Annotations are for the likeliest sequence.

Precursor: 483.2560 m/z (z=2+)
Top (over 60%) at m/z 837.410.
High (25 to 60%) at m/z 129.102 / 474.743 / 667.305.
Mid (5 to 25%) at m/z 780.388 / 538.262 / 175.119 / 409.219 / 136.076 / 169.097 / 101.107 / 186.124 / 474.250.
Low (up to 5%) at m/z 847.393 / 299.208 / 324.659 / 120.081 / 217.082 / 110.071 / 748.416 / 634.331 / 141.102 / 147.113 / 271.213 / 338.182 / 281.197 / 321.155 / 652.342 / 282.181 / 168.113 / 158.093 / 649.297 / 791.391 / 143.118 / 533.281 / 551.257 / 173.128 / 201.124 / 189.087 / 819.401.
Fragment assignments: 175.119 -> y1 +R; 338.182 -> y2 +Y; 409.219 -> y3 +A; 538.262 -> y4 +E; 667.305 -> y5 +E; 780.388 -> y6 +I; 837.410 -> y7 +G; 186.124 -> b2 +KG; 299.208 -> b3 +I; 791.391 -> b7; 158.093 -> y1-NH3; 321.155 -> y2-NH3; 649.297 -> y5-H2O; 819.401 -> y7-H2O; 168.113 -> b2-H2O; 169.097 -> b2-NH3; 281.197 -> b3-H2O; 282.181 -> b3-NH3; 101.107 -> a1; 271.213 -> a3; 474.250 -> parent-H2O(2+); 474.743 -> parent-NH3(2+); 136.076 -> imm. Y
Rank 1: KGIEEAYR
Reliability: 0.99
Mods: none | Molecular formula: C42H68N12O14 | Mass error: -0.4 ppm | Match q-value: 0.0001 | Species: Streptomyces albidoflavus | Measured neutral mass: 964.497 Da

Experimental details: Protease used: trypsin. Note that the data were acquired on Orbitrap Exploris 480 with HCD fragmentation.